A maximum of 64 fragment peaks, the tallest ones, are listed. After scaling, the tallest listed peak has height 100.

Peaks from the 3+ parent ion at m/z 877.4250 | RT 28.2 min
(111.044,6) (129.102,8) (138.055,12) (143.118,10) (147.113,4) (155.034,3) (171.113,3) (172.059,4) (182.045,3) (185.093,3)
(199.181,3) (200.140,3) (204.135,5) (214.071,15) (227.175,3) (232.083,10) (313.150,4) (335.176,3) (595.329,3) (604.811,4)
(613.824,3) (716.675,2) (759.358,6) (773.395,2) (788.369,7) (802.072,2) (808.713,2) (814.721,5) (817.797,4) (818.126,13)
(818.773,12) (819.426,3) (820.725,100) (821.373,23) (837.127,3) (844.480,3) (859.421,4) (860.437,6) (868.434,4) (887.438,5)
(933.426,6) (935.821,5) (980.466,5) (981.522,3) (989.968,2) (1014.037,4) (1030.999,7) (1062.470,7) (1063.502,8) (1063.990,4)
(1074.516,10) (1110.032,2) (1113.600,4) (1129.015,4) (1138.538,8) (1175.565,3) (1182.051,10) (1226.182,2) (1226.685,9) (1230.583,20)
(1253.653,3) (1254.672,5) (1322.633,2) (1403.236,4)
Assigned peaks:
  147.113 y1 +K
  204.135 y2 +G
  335.176 y3 +M
  595.329 y5 +IF
  604.811 y11++
  887.438 y16++
  980.466 y18++ +GE
  1030.999 y19++ +T
  1074.516 y20++ +S
  1110.032 y21++ +A
  1138.538 y22++ +G
  1182.051 y23++ +S
  788.369 y23+++
  1230.583 y24++ +P
  820.725 y24+++
  171.113 b2 +AV
  129.102 y1-H2O
  143.118 a2
  313.150 internal PSGA
Top candidate: AVPSGASTGEHEAVELRDGGDIFMGK (near certain)
Formula: C111H176N32O40S; Theoretical neutral mass: 2629.2442 Da; Share of listed intensity explained: 48%; Cleavages seen: 13 of 25; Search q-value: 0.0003; Source protein: Enolase (eno, F0RF21); Species: Cellulophaga lytica; Observed mass: 2629.253 Da; Termini: one end was not made by the enzyme

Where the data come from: Organisms in this study: Cellulophaga lytica and Pseudosulfitobacter pseudonitzschiae. Experimental condition: material: cells from agar colonies; medium: RMAR agar (1.2% agar). Digestion of the proteins employed trypsin. MS instrument: Orbitrap Exploris 480 | fragmentation: HCD.